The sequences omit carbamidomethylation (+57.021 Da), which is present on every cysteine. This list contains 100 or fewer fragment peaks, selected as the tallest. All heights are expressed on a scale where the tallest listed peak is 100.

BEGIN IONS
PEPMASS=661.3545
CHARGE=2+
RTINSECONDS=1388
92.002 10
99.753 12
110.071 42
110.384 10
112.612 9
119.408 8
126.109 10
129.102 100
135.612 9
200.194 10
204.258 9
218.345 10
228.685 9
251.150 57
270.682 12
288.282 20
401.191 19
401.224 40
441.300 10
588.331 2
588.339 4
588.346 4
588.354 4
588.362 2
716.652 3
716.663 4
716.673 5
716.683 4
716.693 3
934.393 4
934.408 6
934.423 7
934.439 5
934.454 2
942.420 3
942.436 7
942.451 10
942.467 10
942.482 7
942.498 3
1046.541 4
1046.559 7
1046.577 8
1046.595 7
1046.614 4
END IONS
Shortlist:
1. KM[Oxidation]SAEIEELKK | 60%
Observed mass: 1320.694 Da
Annotation:
mz,ion
1046.577,y_9
934.423,b_8
129.102,y_1-H2O
942.498,y_8-NH3

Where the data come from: The analysed material came from Schistosoma mansoni. Recorded for this sample: material: esophageal fragment of adult worm; time: adult, 45 days after mouse infection. Digestion protease: trypsin. Instrument | Q Exactive HF.